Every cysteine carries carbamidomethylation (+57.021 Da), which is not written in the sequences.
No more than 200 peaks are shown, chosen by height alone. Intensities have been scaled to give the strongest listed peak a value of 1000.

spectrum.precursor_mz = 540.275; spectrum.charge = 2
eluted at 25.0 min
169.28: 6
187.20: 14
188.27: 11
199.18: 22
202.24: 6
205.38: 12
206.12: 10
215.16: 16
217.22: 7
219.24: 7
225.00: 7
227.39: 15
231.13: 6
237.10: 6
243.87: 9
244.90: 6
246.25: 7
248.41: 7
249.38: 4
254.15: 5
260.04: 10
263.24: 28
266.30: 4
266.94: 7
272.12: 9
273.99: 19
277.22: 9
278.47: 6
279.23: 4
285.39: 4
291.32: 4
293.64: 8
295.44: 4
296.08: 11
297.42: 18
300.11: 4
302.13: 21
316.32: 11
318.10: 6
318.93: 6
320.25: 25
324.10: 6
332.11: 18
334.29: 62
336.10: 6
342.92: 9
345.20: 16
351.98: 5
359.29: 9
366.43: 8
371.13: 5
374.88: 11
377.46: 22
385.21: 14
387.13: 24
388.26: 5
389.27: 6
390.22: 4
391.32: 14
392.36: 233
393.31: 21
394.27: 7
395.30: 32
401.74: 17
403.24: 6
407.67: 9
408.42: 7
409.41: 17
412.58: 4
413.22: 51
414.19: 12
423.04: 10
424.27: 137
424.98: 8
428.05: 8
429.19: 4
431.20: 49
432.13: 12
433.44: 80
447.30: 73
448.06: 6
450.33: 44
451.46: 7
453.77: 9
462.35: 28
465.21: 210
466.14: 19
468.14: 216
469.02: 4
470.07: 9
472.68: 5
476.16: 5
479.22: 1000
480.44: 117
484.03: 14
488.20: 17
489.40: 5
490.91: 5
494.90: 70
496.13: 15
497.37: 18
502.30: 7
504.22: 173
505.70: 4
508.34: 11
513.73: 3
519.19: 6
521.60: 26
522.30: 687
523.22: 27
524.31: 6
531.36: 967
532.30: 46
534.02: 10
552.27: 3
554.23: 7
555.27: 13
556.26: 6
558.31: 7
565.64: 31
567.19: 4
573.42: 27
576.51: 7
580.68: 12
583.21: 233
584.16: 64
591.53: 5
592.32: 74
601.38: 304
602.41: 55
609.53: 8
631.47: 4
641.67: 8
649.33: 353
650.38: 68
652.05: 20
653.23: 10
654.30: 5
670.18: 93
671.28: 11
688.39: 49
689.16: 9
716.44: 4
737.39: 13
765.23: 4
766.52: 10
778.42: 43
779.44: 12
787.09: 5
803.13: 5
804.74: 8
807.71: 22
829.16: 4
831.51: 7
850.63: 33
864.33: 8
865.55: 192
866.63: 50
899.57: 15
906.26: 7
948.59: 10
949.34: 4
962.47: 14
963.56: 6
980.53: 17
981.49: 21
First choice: VDSEGISPNR[Label:13C(6)] (prob. 99%)
Calculated mass: 1078.5350 Da | Bond coverage: 6 of 9 | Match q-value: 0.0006 | Source protein: Peroxisomal multifunctional enzyme type 2 (Hsd17b4, P51660) | Residues: 302-311 | Species: Mus musculus
Assigned peaks: 479.22: y4, 531.36: prec-18^2, 649.33: y6, 601.38: b6, 392.36: y3, 583.21: b6-18, 865.55: y8, 424.27: y8-18^2, 670.18: b7-18, 433.44: y8^2, 592.32: y5, 650.38: y6+i, 584.16: b6-18+i, 602.41: b6+i, 413.22: b4-18, 866.63: y8+i, 688.39: b7, 431.20: b4, 778.42: y7, 462.35: y4-17, 573.42: a6, 393.31: y3+i, 302.13: b3, 779.44: y7+i, 432.13: b4+i, 414.19: b4-18+i, 671.28: b7-18+i

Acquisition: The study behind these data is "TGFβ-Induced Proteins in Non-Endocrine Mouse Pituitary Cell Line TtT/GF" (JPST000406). The sample was taken from Mus musculus. Sample details: strain: TtT/GF; material: cultured cells; silac mix: vehicle (light) and SB431542 TGFβ receptor I inhibitor (heavy); fraction: fraction 2. The sample was digested using trypsin. The data come from LTQ Orbitrap. Fragment m/z values are accurate only to about 0.5.